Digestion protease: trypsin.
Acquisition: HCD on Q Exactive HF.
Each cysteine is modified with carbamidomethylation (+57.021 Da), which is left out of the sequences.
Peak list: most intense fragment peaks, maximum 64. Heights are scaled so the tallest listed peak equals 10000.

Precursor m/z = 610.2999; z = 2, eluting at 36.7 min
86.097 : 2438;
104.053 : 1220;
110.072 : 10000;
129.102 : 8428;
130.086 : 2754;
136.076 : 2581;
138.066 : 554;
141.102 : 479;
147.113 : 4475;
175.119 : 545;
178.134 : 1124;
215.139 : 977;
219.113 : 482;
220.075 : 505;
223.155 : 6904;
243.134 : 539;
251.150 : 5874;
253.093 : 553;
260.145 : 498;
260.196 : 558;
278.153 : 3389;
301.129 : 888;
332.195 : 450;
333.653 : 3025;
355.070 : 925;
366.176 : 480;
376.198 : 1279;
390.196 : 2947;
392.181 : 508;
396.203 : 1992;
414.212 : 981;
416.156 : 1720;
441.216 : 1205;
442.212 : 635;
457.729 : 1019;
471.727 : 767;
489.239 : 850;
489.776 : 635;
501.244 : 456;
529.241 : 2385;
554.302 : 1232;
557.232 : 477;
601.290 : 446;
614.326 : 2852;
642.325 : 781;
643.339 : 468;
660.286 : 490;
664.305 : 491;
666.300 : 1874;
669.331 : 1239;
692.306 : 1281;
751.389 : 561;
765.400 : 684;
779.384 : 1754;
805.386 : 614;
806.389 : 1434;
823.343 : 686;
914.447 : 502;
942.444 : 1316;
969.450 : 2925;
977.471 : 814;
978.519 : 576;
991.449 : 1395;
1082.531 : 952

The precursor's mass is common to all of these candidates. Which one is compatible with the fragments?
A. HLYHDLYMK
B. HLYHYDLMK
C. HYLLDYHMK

Answer: A

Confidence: 99%
Peaks accounted for:
147.113	y1+
278.153	y2+
441.216	y3+
554.302	y4+
669.331	y5+
806.389	y6+
969.450	y7+
1082.531	y8+
251.150	b2+
414.212	b3+
666.300	b5+
333.653	b5++
779.384	b6+
390.196	b6++
942.444	b7+
471.727	b7++
129.102	y1-H2O+
130.086	y1-NH3+
260.145	y2-H2O+
396.203	b3-H2O+
223.155	a2+
751.389	a6+
914.447	a7+
601.290	precursor-H2O++
253.093	internal-HD
301.129	internal-YH
366.176	internal-HDL
392.181	internal-DLY
416.156	internal-YHD
529.241	internal-LYHD
86.097	L/I immonium
104.053	M immonium
110.072	H immonium
136.076	Y immonium